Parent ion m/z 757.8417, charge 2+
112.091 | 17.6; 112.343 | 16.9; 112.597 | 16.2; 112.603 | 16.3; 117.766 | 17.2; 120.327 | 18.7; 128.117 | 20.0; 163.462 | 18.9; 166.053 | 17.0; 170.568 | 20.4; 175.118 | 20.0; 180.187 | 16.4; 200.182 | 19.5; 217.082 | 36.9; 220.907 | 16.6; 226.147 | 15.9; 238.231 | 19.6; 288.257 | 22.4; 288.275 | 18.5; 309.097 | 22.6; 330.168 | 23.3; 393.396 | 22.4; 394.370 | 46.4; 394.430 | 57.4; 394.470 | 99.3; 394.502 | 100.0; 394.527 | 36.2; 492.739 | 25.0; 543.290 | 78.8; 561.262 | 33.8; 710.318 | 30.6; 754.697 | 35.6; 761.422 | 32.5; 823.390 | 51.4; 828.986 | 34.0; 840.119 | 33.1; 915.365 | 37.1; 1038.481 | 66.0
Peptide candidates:
* SEIM[Oxidation]SQYVNQGDK [90%]
Calculated mass: 1513.6719 Da | Precursor mass error: -2.0 ppm | Species: Schistosoma mansoni | Neutral mass: 1513.669 Da | Order not shown by the fragments: S1-E2, S5-Q6, Y7-V8, N9-K13
Marked peaks:
112.091 | 17.6 = n/a; 112.343 | 16.9 = n/a; 112.597 | 16.2 = n/a; 112.603 | 16.3 = n/a; 117.766 | 17.2 = n/a; 120.327 | 18.7 = n/a; 128.117 | 20.0 = n/a; 163.462 | 18.9 = n/a; 166.053 | 17.0 = n/a; 170.568 | 20.4 = n/a; 175.118 | 20.0 = n/a; 180.187 | 16.4 = n/a; 200.182 | 19.5 = n/a; 217.082 | 36.9 = b_2+; 220.907 | 16.6 = n/a; 226.147 | 15.9 = n/a; 238.231 | 19.6 = n/a; 288.257 | 22.4 = n/a; 288.275 | 18.5 = n/a; 309.097 | 22.6 = n/a; 330.168 | 23.3 = b_3+; 393.396 | 22.4 = n/a; 394.370 | 46.4 = n/a; 394.430 | 57.4 = n/a; 394.470 | 99.3 = n/a; 394.502 | 100.0 = n/a; 394.527 | 36.2 = n/a; 492.739 | 25.0 = n/a; 543.290 | 78.8 = n/a; 561.262 | 33.8 = y_5+; 710.318 | 30.6 = n/a; 754.697 | 35.6 = n/a; 761.422 | 32.5 = n/a; 823.390 | 51.4 = y_7+; 828.986 | 34.0 = n/a; 840.119 | 33.1 = n/a; 915.365 | 37.1 = n/a; 1038.481 | 66.0 = y_9+

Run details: The sample analysed here came from Schistosoma mansoni. Sample details: material: esophageal fragment of adult worm; time: adult, 45 days after mouse infection. The protease used was trypsin. Spectra from Q Exactive HF.